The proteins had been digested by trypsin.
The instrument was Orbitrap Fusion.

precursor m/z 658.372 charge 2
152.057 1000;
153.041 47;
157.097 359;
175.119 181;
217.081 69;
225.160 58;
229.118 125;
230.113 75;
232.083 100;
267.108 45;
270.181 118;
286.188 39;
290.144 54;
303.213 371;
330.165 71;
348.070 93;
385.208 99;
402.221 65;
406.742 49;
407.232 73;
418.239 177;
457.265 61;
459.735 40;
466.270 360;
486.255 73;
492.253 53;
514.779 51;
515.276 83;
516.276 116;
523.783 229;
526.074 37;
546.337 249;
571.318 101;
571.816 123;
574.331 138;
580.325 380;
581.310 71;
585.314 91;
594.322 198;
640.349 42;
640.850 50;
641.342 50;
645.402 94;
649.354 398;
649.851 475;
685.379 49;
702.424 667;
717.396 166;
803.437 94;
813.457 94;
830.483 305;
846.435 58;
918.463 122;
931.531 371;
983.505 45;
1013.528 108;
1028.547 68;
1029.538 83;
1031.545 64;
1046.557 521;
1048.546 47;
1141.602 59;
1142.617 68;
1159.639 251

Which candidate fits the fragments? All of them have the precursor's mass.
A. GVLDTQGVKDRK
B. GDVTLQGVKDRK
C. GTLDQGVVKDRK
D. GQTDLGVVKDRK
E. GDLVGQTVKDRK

The answer is A. b and y ions with a match: 18 for A, 9 for B, 6 for C, 6 for D and 9 for E.

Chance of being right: 99%
Peak assignments: 157.097 b2 | 217.081 int. DT | 229.118 int. LD | 230.113 int. TQ | 270.181 b3 | 286.188 y2-NH3 | 303.213 y2 | 330.165 int. LDT | 385.208 b4 | 406.742 y7-H2O++ | 407.232 y7-NH3++ | 418.239 y3 | 457.265 y8-H2O++ | 466.270 y8++ | 486.255 b5 | 514.779 y9-H2O++ | 523.783 y9++ | 546.337 y4 | 571.318 y10-H2O++ | 571.816 y10-NH3++ | 580.325 y10++ | 585.314 b11++ | 645.402 y5 | 649.851 prec-NH3++ | 702.424 y6 | 813.457 y7-NH3 | 830.483 y7 | 931.531 y8 | 1013.528 b10 | 1028.547 y9-H2O | 1029.538 y9-NH3 | 1046.557 y9 | 1142.617 y10-NH3 | 1159.639 y10